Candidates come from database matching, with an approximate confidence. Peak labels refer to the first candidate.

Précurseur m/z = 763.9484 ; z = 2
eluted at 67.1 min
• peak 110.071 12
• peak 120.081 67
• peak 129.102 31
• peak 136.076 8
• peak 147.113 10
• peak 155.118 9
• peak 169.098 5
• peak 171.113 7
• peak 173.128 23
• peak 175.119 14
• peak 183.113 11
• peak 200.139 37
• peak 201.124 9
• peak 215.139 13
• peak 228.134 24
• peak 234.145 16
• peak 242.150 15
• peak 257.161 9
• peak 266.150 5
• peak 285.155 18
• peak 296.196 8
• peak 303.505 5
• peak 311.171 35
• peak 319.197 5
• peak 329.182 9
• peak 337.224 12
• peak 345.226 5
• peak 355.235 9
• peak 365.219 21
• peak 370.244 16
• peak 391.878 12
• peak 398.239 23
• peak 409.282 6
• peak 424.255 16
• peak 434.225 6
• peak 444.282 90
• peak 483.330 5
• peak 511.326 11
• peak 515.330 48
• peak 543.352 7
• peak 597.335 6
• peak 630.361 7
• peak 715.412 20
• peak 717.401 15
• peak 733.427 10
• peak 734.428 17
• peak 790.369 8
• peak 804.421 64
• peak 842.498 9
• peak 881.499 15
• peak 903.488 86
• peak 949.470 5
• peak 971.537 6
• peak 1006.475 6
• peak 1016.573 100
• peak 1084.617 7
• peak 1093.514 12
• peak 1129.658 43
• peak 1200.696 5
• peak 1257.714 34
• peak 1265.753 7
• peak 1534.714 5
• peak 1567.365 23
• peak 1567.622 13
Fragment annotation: y1 +R at 175.119, y3 +AV at 345.226, y5 +GI at 515.330, y6 +D at 630.361, y8 +SS at 804.421, y9 +V at 903.488, y10 +I at 1016.573, y11 +I at 1129.658, y12 +A at 1200.696, y13 +G at 1257.714, b5 at 398.239, b6 +I at 511.326, y2-NH3 at 257.161, a2 at 129.102, a5 at 370.244, a6 at 483.330, int(IG) at 171.113, int(IGA) at 242.150, int(IGAI) at 355.235
Matches:
* GVIGAIIVSSDGIAVR [very strong, 99%]
Elemental formula: C67H119N19O21
Error: -0.4 ppm
Bond coverage: 10 of 15
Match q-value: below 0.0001
Protein: Dynein light chain roadblock (Q15ET8)
Position in protein: 16-31
Stretches of unproven order: G1-I3, G12-I13, A14-V15

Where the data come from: In terms of species, the sample is from Schistosoma mansoni. Sample conditions: material: esophageal fragment; time: adult, 45 days after mouse infection. Proteins were subjected to digestion with trypsin.